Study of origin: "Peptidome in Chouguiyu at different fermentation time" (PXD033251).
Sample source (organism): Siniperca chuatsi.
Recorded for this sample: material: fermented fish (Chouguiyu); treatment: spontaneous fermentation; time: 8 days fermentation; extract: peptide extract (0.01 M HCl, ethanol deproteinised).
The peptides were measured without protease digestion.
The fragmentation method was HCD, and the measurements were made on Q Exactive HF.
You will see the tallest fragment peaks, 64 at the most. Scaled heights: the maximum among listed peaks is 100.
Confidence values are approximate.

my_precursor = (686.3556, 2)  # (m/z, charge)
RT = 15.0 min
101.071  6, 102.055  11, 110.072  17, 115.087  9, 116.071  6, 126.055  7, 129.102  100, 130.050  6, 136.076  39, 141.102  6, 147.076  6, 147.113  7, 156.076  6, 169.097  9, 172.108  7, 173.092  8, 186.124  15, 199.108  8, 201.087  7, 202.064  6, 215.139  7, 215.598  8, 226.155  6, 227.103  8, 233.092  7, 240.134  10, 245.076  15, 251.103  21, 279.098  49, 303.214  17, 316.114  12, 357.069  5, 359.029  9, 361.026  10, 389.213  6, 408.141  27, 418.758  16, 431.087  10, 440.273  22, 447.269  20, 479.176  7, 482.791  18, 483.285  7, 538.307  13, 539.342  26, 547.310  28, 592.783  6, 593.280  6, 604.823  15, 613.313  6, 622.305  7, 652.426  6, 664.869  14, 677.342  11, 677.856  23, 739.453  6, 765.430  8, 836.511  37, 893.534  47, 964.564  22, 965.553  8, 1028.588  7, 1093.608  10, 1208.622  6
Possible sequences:
1) YDEAGPSIVHRK	firm
Modified residues: none
Calculated mass: 1370.6943 Da
Error: +1.7 ppm
Intensity explained: 69%
Peak identities: imm. E at 102.055, imm. H at 110.072, y1-H2O at 129.102, imm. Y at 136.076, y1 at 147.113, int. EA-CO at 173.092, int. EA at 201.087, int. DE at 245.076, a2 at 251.103, b2 at 279.098, y2 at 303.214, int. DEA at 316.114, b3 at 408.141, y7++ at 418.758, y3 at 440.273, y8++ at 447.269, b4 at 479.176, y9++ at 482.791, y10-H2O++ at 538.307, y4 at 539.342, y10++ at 547.310, y11++ at 604.823, y5 at 652.426, precursor-H2O++ at 677.342, y6 at 739.453, y7 at 836.511, y8 at 893.534, y9 at 964.564, y10 at 1093.608